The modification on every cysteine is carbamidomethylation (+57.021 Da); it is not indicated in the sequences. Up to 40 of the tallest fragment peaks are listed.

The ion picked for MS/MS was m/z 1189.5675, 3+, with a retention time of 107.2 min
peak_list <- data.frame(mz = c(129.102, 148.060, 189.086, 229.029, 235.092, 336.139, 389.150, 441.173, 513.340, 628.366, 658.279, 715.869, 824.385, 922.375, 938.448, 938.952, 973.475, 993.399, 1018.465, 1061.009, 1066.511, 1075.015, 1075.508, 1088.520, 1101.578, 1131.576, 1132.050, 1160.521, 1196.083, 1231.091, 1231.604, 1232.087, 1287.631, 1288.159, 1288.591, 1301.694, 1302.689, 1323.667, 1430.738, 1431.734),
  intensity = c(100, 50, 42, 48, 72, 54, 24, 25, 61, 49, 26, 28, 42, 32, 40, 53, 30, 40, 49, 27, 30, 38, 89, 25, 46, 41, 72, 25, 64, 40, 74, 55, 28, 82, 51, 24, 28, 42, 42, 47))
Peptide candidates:
1) KITAVDKTEDSLEGCLDCLLQALAQNNTETSE [high]
PTMs: only the fixed ones
Theoretical neutral mass: 3565.6764 Da
Bonds covered: 15 of 31
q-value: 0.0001
Organism: Homo sapiens
Order not shown by the fragments: K1-V5, K7-D10, S11-L12, G14-C15, L16-D17, L20-A22, Q25-E29
Annotation:
148.060,y1+
189.086,internal TS
235.092,y2+
336.139,y3+
389.150,internal CLD
513.340,b5+
628.366,b6+
715.869,b13++
824.385,b15++
922.375,y8+
938.448,b17++
938.952,b17++ 13C
993.399,y9+
1018.465,b18++
1066.511,b19-NH3++
1075.015,b19++
1075.508,b19++ 13C
1101.578,b10+
1160.521,y11-NH3+
1231.091,b22++
1287.631,b23++
1301.694,b12+
1302.689,b12+ 13C
1430.738,b13+
1431.734,b13+ 13C

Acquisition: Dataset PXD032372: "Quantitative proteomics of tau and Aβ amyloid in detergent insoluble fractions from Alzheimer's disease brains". Species sampled: Homo sapiens. Experimental condition: material: frontal cortex; clinical group: Alzheimer's disease. Digestion enzyme: Lys-N. Mass spectrometer: Orbitrap Eclipse. Fragmentation method: HCD.